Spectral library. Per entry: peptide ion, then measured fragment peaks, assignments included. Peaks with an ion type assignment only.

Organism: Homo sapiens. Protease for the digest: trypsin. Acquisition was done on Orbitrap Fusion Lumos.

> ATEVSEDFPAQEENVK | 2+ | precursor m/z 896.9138
155.0813 23 b(2)-18
173.0922 10 b(2)
231.0966 8 internal-TE
284.1237 51 b(3)-18
297.1557 8 internal-PAQ
302.1345 21 b(3)
360.2247 9 y(3)
489.2657 8 y(4)
669.2809 9 internal-PAQEEN
914.4558 100 y(8)
1061.5208 31 y(9)
1176.5448 33 y(10)
1305.5939 14 y(11)
1392.6235 49 y(12)
Posterior probability: 0.99